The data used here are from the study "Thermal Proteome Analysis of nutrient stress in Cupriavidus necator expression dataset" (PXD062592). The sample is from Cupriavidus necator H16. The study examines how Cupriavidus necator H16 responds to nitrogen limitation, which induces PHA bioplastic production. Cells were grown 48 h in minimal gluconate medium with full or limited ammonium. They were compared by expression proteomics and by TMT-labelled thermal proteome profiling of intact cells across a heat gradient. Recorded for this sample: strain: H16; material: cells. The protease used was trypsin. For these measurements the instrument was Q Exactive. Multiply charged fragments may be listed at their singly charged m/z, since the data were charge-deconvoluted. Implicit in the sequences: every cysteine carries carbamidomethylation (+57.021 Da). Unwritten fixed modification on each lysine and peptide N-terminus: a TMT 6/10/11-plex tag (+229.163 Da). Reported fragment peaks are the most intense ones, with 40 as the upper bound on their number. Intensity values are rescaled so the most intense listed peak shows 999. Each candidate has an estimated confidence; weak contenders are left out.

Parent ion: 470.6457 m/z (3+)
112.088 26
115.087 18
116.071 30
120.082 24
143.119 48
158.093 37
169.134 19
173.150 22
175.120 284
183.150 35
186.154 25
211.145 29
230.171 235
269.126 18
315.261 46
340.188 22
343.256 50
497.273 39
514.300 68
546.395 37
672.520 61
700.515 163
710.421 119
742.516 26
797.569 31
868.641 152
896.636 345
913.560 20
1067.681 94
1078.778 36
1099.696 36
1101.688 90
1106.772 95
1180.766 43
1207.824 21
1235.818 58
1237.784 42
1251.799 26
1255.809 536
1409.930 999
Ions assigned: 175.120 y1, 514.300 y4, 710.421 y6, 1067.681 y7, 343.256 b1, 700.515 b2, 797.569 b3, 896.636 b4, 1106.772 b6, 1235.818 b7, 158.093 y1-NH3, 497.273 y4-NH3, 315.261 a1, 672.520 a2, 868.641 a4, 1078.778 a6, 1207.824 a7, 1409.930 precursor, 340.188 internal-PLE, 112.088 imm. R-NH3, 230.171 cleaved tag
Rank 1: IKPVPLER, probability 0.99
Modifications: only the fixed ones
Molecular formula: C60[13C]8H118N14[15N]2O15
Calculated mass: 1408.9172 Da
Share of listed intensity explained: 73%
Backbone bonds with an ion: 6 of 7
Protein's organism: Cupriavidus necator